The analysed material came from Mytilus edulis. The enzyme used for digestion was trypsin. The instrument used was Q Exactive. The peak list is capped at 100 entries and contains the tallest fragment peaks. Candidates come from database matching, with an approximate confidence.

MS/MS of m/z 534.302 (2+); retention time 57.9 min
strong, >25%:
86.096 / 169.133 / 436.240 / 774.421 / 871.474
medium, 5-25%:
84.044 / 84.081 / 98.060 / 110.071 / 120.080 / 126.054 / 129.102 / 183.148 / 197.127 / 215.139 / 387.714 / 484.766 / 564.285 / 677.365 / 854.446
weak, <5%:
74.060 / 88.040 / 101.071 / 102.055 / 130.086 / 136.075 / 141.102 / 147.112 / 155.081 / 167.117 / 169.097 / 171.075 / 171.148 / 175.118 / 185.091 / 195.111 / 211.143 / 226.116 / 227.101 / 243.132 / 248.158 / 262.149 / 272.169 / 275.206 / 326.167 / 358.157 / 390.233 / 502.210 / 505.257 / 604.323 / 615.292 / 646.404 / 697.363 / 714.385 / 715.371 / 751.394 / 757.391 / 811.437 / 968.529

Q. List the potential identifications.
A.
1) VPPPINQFR | almost certain

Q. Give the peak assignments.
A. 84.044 [imm(Q-NH3)] | 86.096 [imm(L/I)] | 101.071 [imm(Q)] | 120.080 [imm(F)] | 167.117 [internal-PP-CO] | 169.133 [a2] | 175.118 [y1] | 183.148 [internal-PI-CO] | 195.111 [internal-PP] | 197.127 [b2] | 211.143 [internal-PI] | 387.714 [y6²⁺] | 436.240 [y7²⁺] | 484.766 [y8²⁺] | 564.285 [y4] | 677.365 [y5] | 697.363 [internal-PPINQF] | 757.391 [y6-NH3] | 774.421 [y6] | 854.446 [y7-NH3] | 871.474 [y7] | 968.529 [y8]

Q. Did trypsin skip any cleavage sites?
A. It has none.

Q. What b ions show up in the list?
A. b2.

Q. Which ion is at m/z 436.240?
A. The signal at m/z 436.240 is annotated y7²⁺: the last 7 residues (PPINQFR), charge 2+.

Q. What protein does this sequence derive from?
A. 60S ribosomal protein L7a (MEDL_62980, A0A8S3V1V0), residues 76 to 84.